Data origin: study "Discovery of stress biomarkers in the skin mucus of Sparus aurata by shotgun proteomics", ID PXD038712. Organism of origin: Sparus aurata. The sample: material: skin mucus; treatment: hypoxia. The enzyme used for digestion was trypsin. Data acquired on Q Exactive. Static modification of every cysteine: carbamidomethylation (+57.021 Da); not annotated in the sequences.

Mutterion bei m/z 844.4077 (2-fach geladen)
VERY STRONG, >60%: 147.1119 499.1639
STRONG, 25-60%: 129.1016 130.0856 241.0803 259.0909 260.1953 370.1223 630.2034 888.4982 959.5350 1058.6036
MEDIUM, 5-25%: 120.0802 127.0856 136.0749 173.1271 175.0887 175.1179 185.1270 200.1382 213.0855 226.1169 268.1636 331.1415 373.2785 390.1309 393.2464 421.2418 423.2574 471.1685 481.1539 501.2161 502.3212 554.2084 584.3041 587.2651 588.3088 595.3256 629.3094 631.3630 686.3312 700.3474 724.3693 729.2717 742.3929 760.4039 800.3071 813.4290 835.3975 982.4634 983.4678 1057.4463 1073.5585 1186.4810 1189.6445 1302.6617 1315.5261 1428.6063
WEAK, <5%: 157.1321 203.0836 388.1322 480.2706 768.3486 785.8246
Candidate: (pyro)-QEEEMVAKEEELIK
Certainty: very strong
Theoretical neutral mass: 1686.8022 Da
Error: -0.8 ppm
Intensity explained: 73%
Backbone bonds with an ion: 12 of 13
Measured neutral mass: 1686.801 Da
Order not fixed by the main ion series: Q1-E2
Peak assignments:
  129.1016 y1-H2O
  130.0856 y1-NH3
  147.1119 y1
  200.1382 int(AK)
  213.0855 a2
  241.0803 b2
  259.0909 int(EE)
  260.1953 y2
  370.1223 b3
  373.2785 y3
  388.1322 int(EEE)
  390.1309 int(EEM)
  471.1685 a4
  480.2706 y8^2+
  481.1539 b4-H2O
  499.1639 b4
  501.2161 int(EEEL)
  502.3212 y4
  595.3256 y10^2+
  630.2034 b5
  631.3630 y5
  724.3693 y12^2+
  729.2717 b6
  742.3929 y6-H2O
  760.4039 y6
  800.3071 b7
  835.3975 parent-H2O^2+
  888.4982 y7
  959.5350 y8
  1057.4463 b9
  1058.6036 y9
  1186.4810 b10
  1189.6445 y10
  1315.5261 b11
  1428.6063 b12